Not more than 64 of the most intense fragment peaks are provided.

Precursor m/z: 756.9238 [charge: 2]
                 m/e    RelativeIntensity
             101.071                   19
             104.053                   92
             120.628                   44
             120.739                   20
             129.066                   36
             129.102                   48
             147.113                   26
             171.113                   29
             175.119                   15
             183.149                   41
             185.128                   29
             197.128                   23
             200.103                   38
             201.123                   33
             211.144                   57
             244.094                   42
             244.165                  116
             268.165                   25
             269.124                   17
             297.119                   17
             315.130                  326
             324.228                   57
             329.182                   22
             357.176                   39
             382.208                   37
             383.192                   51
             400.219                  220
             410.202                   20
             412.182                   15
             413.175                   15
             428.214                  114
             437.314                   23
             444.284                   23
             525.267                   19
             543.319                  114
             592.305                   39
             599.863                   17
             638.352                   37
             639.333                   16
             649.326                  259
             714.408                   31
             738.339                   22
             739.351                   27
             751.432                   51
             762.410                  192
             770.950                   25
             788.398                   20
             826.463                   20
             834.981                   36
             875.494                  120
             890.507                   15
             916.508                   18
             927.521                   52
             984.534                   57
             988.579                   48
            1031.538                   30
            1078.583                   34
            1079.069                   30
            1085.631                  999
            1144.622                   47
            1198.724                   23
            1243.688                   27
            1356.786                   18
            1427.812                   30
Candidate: AGADIPLLIGGATTSR
Reliability: secure, 99%
Elemental formula: C65H113N19O22
Monoisotopic mass: 1511.8308 Da
Matched intensity: 71%
Bonds covered: 10 of 15
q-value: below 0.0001
Order not fixed by the main ion series: A1-G2, G11-S15
Fragment assignments: 175.119 [y1] | 592.305 [y6] | 649.326 [y7] | 762.410 [y8] | 875.494 [y9] | 988.579 [y10] | 1085.631 [y11] | 543.319 [y11^2] | 1198.724 [y12] | 599.863 [y12^2] | 129.066 [b2] | 200.103 [b3] | 315.130 [b4] | 428.214 [b5] | 525.267 [b6] | 638.352 [b7] | 751.432 [b8] | 297.119 [b4-18] | 410.202 [b5-18] | 101.071 [a2] | 400.219 [a5] | 183.149 [internal IP-28] | 211.144 [internal IP] | 244.094 [internal GAD] | 324.228 [internal IPL] | 357.176 [internal GADI] | 437.314 [internal IPLL]
Probably co-isolated: LGMNGQQIALVLDKQTDSLPK (3+, m/z 757.08): 147.113 [y1] | 171.113 [b2] | 244.165 [y2] | 444.284 [y4] | 916.508 [y8] | 1031.538 [y9] | 1144.622 [y10] | 1243.688 [y11] | 1427.812 [y13]

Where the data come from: Proteolysis: trypsin. Acquisition: HCD on Orbitrap Exploris 480.